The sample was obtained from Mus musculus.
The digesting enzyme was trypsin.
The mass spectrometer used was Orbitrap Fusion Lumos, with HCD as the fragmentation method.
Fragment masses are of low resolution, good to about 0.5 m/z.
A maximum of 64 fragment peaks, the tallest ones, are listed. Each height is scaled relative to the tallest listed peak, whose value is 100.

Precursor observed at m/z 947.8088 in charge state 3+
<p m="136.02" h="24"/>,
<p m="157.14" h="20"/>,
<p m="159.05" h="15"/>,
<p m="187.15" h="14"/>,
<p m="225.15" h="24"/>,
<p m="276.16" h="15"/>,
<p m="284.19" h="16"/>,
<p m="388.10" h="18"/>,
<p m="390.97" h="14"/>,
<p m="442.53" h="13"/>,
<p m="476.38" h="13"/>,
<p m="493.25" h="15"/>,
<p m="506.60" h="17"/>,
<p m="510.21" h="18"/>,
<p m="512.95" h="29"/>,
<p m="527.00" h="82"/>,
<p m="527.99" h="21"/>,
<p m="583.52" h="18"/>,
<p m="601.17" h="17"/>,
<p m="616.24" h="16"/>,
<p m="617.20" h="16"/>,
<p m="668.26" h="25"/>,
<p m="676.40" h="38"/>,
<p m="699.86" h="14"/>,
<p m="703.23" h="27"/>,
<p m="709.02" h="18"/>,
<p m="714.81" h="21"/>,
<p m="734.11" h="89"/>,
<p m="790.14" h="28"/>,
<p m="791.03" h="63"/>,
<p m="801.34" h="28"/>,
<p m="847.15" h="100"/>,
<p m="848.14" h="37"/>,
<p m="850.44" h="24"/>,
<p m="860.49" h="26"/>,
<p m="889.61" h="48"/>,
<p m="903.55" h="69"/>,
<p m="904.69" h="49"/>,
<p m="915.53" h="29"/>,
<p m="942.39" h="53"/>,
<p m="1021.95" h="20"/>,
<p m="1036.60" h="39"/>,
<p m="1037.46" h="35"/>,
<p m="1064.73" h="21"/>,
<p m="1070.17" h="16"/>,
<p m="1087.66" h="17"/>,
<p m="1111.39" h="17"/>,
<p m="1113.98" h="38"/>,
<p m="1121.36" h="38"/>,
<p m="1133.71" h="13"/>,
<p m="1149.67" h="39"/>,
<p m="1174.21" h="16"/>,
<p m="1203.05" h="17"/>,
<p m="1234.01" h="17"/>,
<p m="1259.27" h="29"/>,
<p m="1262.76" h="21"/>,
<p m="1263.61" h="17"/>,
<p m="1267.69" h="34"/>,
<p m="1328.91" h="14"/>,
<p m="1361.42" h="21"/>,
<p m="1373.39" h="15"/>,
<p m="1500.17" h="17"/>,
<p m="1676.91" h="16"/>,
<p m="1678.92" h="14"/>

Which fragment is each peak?
- immonium W, 159.05
- y2, 276.16
- b9^2+, 527.00
- b10^2+, 583.52
- y6, 616.24
- b12^2+, 676.40
- y7, 703.23
- b13^2+, 734.11
- b15^2+, 847.15
- y8, 850.44
- b16^2+, 903.55
- b8, 915.53
- y18^2+, 1021.95
- y9, 1036.60
- b18^2+, 1070.17
- b19^2+, 1113.98
- y10, 1149.67
- y11, 1262.76
- y11 iso1, 1263.61
- y15, 1676.91

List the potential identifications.
RNETSVIDHIGEDLLIWFSGPGEEK
Certainty: very strong

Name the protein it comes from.
Rho guanine nucleotide exchange factor 12 (Arhgef12, Q8R4H2), residues 855 to 879.

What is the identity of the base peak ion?
m/z 847.15 is identified as b15^2+, representing the first 15 residues (RNETSVIDHIGEDLL), charge 2+.

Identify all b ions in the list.
b8, b9, b10, b12, b13, b15, b16, b18 and b19.

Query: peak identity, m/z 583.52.
m/z: 583.52 | Ion: b10^2+ | Description: the first 10 residues (RNETSVIDHI), charge 2+